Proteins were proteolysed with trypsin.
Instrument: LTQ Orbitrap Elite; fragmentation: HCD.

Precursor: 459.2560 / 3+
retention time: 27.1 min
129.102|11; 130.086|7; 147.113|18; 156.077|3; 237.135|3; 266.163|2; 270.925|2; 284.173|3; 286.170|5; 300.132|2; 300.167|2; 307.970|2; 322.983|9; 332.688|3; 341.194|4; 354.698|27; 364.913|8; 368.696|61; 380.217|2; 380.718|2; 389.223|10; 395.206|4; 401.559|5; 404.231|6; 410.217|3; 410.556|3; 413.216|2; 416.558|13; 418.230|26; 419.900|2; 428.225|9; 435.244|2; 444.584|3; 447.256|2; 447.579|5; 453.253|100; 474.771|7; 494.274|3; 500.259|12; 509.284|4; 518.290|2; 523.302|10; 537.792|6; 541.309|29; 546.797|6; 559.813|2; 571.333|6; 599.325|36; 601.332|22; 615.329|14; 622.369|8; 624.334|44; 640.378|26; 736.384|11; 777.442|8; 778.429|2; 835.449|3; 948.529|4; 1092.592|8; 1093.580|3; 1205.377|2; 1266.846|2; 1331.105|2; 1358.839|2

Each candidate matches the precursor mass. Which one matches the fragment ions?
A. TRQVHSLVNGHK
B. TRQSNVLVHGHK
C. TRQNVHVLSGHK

Select C (TRQNVHVLSGHK). Match counts for b and y ions: 8 for A, 8 for B and 22 for C.

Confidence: 99%
Ions assigned: 129.102: y1-H2O, 130.086: y1-NH3, 147.113: y1, 237.135: VH internal, 266.163: y2-H2O, 284.173: y2, 300.167: b5++, 341.194: y3, 368.696: b6++, 380.217: y7-H2O++, 389.223: y7++, 395.206: LSGH internal, 410.217: y4-H2O, 418.230: b7++, 428.225: y4, 453.253: precursor-H2O+++, 474.771: b8++, 500.259: b4, 509.284: b9-H2O++, 518.290: b9++, 523.302: y5-H2O, 537.792: b10-H2O++, 541.309: y5, 546.797: b10++, 559.813: y10++, 571.333: a5, 599.325: b5, 615.329: b11++, 622.369: y6-H2O, 640.378: y6, 736.384: b6, 777.442: y7, 835.449: b7, 948.529: b8, 1092.592: b10